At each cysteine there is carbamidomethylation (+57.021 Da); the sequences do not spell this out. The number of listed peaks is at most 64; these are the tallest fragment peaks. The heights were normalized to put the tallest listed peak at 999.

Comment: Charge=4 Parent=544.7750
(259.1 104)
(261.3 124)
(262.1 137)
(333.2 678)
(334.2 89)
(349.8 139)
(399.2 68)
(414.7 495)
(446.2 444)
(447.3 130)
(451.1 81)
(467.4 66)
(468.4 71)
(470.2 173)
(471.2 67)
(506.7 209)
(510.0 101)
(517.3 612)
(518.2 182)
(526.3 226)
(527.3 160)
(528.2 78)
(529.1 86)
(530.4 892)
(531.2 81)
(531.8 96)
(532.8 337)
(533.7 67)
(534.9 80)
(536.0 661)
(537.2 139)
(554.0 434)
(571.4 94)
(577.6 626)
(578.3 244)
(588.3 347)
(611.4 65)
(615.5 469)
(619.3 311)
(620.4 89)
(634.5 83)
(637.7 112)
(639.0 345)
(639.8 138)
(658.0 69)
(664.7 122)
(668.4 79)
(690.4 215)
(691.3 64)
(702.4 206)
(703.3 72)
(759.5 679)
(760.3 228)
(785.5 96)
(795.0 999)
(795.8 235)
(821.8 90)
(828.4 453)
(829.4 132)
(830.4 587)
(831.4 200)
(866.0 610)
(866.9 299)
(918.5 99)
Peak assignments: 262.1 [y2]; 333.2 [y3]; 446.2 [y4]; 447.3 [y4 M+1]; 517.3 [y5]; 518.2 [y5 M+1]; 529.1 [b10 2+]; 530.4 [b15 3+]; 554.0 [b16 3+]; 588.3 [y6]; 615.5 [b18 3+]; 619.3 [y18 3+]; 634.5 [y12 2+]; 637.7 [b12 2+]; 639.0 [b19 3+]; 702.4 [b13 2+ or y20 3+]; 759.5 [b14 2+]; 795.0 [b15 2+]; 830.4 [b16 2+]; 866.0 [b17 2+]
Hits:
#1 ALHGSKDEAFFAENAAALASR [99%]
Theoretical neutral mass: 2175.0709 Da
Mass error: +0.0 ppm
Measured neutral mass: 2175.071 Da
Order not fixed by the main ion series: A1-H3, G4-A9, F11-A12, E13-N14, S20-R21

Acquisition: Species: Ceratopteris richardii. Conditions of this sample: run type: fraction series; material: frond extract; extract: native extract, size exclusion chromatography. Digested with trypsin. Instrument: Orbitrap Fusion. MS2 resolution: low (0.5 m/z tolerance).